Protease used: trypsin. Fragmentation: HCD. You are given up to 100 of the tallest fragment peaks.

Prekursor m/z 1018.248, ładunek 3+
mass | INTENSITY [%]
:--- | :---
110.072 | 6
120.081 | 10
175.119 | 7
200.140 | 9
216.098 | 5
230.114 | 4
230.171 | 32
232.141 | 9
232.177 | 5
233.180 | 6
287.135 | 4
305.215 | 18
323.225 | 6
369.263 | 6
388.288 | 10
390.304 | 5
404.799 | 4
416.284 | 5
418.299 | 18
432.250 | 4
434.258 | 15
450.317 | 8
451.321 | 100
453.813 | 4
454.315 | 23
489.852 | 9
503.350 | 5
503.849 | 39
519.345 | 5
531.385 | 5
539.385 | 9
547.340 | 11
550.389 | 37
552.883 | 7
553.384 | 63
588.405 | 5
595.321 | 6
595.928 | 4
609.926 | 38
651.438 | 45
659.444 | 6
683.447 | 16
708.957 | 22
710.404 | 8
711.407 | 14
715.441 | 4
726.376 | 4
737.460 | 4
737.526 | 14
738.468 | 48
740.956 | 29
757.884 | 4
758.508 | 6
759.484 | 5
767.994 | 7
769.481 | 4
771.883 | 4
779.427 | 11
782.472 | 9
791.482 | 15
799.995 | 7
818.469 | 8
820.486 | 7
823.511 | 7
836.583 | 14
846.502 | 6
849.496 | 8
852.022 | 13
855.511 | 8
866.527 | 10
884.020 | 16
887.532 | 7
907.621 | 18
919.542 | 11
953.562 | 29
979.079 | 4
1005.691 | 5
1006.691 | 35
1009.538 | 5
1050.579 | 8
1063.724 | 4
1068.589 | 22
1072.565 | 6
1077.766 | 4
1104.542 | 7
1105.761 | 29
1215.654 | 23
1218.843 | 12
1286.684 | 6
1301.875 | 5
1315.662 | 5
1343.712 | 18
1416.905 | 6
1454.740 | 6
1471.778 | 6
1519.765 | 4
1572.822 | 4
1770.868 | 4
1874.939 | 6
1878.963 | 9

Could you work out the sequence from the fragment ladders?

Precursor m/z 1018.248, charge 3+, neutral mass 3051.722 Da.

Take water plus a proton (19.018) as the start and read the y series from the C-terminus:
y1 451.321: +432.303 = K(+304.21)
y2 550.389: +99.068 = V
y3 651.438: +101.049 = T
y4 738.468: +87.030 = S
y5 866.527: +128.059 = Q
y6 953.562: +87.035 = S
y7 1068.589: +115.027 = D
y8 1215.654: +147.065 = F
y9 1286.684: +71.030 = A
y10 1343.712: +57.028 = G
y11 1471.778: +128.066 = Q
y12 1572.822: +101.044 = T
Subtract the last y ion from the whole peptide (MH+): 1479.91 = residues left unassigned

The b series goes from the N-terminus, and its starting value is a proton (1.007):
b2 836.583: +835.576 = a gap (could be K(+304.21) + V, after taking off the terminal +304.21, in either order)
b3 907.621: +71.038 = A
b4 1006.691: +99.070 = V
b5 1105.761: +99.070 = V
b6 1218.843: +113.082 = L/I

Across the two ladders, b 1218.843 to the complement of y 1572.822: 262.07 = a gap (could be D + M(+15.99), or M + M, in either order)

Partial sequence: [835.576 Da]AVVL[262.07 Da]TQGAFDSQSTVK[TMTpro]. Mass does not tell L from I, so L stands for either.

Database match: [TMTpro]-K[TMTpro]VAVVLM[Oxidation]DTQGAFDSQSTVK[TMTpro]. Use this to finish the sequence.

835.576 = [TMTpro]-K[TMTpro]V (calculated 835.578)
262.07 = M[Oxidation]D (calculated 262.062)
Calculated mass 3051.710 Da; observed 3051.722 Da.

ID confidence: 99%
Marked peaks: 451.321 = y1+, 550.389 = y2+, 651.438 = y3+, 738.468 = y4+, 866.527 = y5+, 953.562 = y6+, 1068.589 = y7+, 1215.654 = y8+, 1286.684 = y9+, 1343.712 = y10+, 1471.778 = y11+, 1572.822 = y12+, 369.263 = b1++, 836.583 = b2+, 907.621 = b3+, 454.315 = b3++, 1006.691 = b4+, 503.849 = b4++, 1105.761 = b5+, 553.384 = b5++, 1218.843 = b6+, 609.926 = b6++, 683.447 = b7++, 740.956 = b8++, 791.482 = b9++, 855.511 = b10++, 884.020 = b11++, 919.542 = b12++, 1050.579 = b14++, 849.496 = y5-NH3+, 1454.740 = y11-NH3+, 1301.875 = b7-CH4SO+, 1416.905 = b8-CH4SO+, 782.472 = b9-H2O++, 846.502 = b10-H2O++, 1077.766 = a5+, 216.098 = int(SQ), 230.114 = int(TQ), 287.135 = int(TQG), 120.081 = imm. F, 305.215 = tag ion